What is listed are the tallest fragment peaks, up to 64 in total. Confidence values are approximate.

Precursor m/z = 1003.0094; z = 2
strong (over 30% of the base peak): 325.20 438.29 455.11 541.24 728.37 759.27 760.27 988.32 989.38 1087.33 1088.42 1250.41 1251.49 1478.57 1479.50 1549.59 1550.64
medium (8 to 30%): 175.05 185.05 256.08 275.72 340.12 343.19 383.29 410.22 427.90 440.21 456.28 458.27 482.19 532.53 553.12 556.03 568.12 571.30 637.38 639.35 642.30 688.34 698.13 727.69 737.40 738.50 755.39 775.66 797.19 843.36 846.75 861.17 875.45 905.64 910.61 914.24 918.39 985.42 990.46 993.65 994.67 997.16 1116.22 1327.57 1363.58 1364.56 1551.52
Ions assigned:
1087.33	y10
1250.41	y11
988.32	y9
1088.42	y10 isotope
759.27	y7
989.38	y9 isotope
1478.57	y13
541.24	y5
1549.59	y14
325.20	b4-H2O
688.34	y6
642.30	b7
185.05	b2
1364.56	y12 isotope
1363.58	y12
343.19	b4
875.45	y16++
918.39	b9
737.40	b8-H2O
175.05	y1
755.39	b8
256.08	b3
Top hit: ALASLADLYVNDAFGTAHR (very high, 99%)
Modifications: none
Error: -1.1 ppm
Share of listed intensity explained: 44%
Protein: Phosphoglycerate kinase (pgk, D6GSK8)
Species: Filifactor alocis
Order not shown by the fragments: A1-L2, N11-D12, G15-H18

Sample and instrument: The sample was obtained from Filifactor alocis. Recorded for this sample: material: cells; medium: fastidious anaerobe agar; time: 3 days; extract: tryptic digest (PreOmics iST). The enzyme used for digestion was trypsin. Acquisition details: instrument Orbitrap Fusion, fragmentation HCD. Low-resolution MS/MS; allow 0.5 m/z on fragment masses.